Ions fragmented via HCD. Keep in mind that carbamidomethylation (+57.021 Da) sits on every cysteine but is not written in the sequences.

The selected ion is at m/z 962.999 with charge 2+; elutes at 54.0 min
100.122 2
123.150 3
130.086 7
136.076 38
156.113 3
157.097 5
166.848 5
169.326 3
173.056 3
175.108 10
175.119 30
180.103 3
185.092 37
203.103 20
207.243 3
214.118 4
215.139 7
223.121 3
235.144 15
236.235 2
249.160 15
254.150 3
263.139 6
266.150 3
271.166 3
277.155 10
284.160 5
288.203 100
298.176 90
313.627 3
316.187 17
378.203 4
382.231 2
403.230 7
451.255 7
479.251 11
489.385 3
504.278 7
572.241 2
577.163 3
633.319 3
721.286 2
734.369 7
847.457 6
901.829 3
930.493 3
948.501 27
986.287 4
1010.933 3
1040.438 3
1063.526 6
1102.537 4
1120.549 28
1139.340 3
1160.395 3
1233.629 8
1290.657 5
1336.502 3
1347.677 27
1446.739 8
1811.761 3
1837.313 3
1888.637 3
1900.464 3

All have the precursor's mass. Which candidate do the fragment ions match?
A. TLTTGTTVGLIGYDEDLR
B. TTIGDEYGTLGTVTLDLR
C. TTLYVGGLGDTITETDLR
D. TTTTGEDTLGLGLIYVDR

Best fit: C
Count of matched b and y ions: 5 for A, 5 for B, 17 for C and 2 for D.

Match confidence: almost certain
Explained peaks:
- imm Y, 136.076
- int. VG, 157.097
- int. GD, 173.056
- a2, 175.108
- y1, 175.119
- b2-H2O, 185.092
- b2, 203.103
- int. VGG, 214.118
- int. TL, 215.139
- int. YV-CO, 235.144
- int. LY-CO, 249.160
- int. YV, 263.139
- int. LY, 277.155
- y2, 288.203
- b3-H2O, 298.176
- b3, 316.187
- int. TLY, 378.203
- y3, 403.230
- a4, 451.255
- b4, 479.251
- y4, 504.278
- y5, 633.319
- y6, 734.369
- y7, 847.457
- y8-H2O, 930.493
- y8, 948.501
- y9, 1063.526
- y10-H2O, 1102.537
- y10, 1120.549
- y11, 1233.629
- y12, 1290.657
- y13, 1347.677
- y14, 1446.739